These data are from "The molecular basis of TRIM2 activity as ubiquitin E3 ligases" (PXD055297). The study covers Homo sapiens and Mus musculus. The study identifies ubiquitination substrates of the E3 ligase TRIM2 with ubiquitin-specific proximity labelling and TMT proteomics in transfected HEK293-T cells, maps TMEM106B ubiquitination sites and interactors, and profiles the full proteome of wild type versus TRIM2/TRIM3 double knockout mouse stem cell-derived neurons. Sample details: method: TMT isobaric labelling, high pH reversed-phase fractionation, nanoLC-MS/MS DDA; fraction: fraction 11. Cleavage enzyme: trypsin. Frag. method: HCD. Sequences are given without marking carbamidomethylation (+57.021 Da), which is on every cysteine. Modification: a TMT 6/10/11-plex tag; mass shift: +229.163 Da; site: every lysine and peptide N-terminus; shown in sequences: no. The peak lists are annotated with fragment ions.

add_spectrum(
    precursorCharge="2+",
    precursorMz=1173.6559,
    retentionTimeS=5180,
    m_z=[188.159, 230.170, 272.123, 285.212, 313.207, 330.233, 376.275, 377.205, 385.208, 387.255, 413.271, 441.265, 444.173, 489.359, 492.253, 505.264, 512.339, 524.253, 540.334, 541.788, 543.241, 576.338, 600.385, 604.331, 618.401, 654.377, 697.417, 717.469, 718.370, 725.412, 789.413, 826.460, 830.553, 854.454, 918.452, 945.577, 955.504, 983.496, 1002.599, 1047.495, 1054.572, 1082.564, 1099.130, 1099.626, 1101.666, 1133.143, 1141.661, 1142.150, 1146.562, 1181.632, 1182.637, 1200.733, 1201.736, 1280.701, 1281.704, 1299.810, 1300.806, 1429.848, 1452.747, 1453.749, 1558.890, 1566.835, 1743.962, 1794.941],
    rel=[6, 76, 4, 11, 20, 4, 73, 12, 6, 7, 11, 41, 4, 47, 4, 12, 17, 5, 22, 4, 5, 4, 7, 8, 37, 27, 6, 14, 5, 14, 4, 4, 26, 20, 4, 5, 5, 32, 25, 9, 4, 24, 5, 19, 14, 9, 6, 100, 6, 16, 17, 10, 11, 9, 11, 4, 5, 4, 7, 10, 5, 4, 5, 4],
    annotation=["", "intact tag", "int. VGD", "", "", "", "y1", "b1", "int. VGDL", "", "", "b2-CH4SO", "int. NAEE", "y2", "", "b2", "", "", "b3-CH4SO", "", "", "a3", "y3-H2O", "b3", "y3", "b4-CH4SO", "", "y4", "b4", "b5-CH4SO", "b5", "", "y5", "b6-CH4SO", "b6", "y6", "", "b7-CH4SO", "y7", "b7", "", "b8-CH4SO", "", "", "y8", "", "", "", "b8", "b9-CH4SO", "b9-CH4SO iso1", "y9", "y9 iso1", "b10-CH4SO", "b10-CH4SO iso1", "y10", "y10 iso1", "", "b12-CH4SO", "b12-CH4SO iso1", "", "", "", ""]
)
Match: M[+15.9949]QVNAEEVVVGDLVEIK
Probability: 99%
Calculated monoisotopic mass: 2345.2918 Da; Precursor mass error: +2.3 ppm; Matched intensity: 72%; Backbone bonds with an ion: 16 of 16; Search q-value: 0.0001; Neutral mass: 2345.297 Da